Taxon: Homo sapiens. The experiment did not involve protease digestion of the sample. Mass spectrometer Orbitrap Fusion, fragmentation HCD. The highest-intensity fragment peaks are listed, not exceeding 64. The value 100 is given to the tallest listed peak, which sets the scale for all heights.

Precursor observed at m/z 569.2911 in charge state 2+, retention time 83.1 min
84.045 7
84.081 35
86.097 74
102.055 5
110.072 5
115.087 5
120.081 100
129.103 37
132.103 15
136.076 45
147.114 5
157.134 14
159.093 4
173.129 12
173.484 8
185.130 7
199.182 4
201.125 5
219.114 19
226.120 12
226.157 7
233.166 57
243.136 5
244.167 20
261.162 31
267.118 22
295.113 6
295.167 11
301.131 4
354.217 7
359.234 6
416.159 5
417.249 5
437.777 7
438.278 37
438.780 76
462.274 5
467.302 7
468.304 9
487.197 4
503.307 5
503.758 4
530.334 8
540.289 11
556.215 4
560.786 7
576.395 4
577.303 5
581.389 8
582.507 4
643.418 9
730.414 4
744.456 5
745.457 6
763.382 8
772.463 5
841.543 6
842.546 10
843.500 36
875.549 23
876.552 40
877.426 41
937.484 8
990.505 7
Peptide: FLNWDAFPK (99%)
PTMs: none; Calculated monoisotopic mass: 1136.5655 Da; Mass error: +1.9 ppm; Bond coverage: 7 of 8; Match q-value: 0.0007; Neutral mass: 1136.568 Da; Residues whose order the peaks leave open: A6-F7
Marked peaks: 120.08 = imm F, 86.10 = imm L/I, 233.17 = a2, 877.43 = y7, 129.10 = y1-H2O, 84.08 = imm K-NH3, 261.16 = b2, 244.17 = y2, 763.38 = y6, 990.51 = y8, 560.79 = p-NH3^2, 226.16 = y2-H2O, 462.27 = y4, 147.11 = y1, 416.16 = internal NWD, 577.30 = y5, 487.20 = internal NWDA, 159.09 = imm W